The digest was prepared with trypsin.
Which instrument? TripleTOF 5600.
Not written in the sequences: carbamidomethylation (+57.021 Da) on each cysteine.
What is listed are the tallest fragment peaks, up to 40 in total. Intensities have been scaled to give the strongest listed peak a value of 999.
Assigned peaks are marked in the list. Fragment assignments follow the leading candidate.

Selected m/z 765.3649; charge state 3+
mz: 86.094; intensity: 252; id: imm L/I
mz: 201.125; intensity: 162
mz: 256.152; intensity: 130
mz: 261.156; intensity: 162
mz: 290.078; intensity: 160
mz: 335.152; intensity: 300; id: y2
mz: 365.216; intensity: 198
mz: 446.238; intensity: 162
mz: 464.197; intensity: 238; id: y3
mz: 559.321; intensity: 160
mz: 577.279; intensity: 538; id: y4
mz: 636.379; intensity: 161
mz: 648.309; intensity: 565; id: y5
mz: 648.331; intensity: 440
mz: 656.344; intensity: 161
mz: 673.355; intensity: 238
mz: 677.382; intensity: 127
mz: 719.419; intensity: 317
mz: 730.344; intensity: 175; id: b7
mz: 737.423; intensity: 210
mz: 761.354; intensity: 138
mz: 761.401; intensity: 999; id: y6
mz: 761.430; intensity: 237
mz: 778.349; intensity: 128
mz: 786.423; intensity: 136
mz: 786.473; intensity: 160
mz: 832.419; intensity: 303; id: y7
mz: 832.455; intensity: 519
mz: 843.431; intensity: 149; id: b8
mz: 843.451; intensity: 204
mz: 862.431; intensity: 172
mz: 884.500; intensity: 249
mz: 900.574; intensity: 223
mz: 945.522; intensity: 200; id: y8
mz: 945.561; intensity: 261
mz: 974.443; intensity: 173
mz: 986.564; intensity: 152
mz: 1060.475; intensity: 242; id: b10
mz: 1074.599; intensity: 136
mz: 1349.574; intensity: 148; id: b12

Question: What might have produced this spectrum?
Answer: KSDGWVGLGCCELAIALECR (99%)

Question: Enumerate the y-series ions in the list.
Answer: y2, y3, y4, y5, y6, y7 and y8.

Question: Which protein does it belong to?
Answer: Reversion-inducing cysteine-rich protein with Kazal motifs (RECK, O95980), residues 95 to 114.

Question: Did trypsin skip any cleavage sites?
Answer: 1 in total, after K1.

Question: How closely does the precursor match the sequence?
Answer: From the calculated m/z, 765.3624, an error of +3.3 ppm follows.